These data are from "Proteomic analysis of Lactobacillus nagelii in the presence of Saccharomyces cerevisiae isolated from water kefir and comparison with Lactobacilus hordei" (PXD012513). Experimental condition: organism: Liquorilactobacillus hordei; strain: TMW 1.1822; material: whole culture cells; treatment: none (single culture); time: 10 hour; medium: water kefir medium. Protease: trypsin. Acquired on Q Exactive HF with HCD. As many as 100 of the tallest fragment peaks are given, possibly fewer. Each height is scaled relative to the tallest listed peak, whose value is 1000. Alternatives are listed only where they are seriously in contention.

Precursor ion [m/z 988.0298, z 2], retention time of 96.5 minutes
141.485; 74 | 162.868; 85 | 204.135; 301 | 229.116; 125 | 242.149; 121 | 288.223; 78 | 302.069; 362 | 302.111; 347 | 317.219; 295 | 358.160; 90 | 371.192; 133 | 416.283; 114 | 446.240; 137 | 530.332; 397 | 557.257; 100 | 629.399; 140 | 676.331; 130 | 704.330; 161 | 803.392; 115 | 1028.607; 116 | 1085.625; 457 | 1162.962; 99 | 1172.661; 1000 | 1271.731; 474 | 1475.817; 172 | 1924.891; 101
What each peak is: y2 204.135, b3 242.149, y3 317.219, internal-VEE 358.160, b4 371.192, y4 416.283, y5 530.332, b6 557.257, y6 629.399, a7 676.331, b7 704.330, b8 803.392, y11 1028.607, y12 1085.625, y13 1172.661, y14 1271.731, y16 1475.817
Top hit: AAVEEGFVSGGGTALVNVIGK - 0.99
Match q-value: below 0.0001
Protein match: Chaperonin GroEL (groEL, A0A3Q8CLF6)
Location: 403-423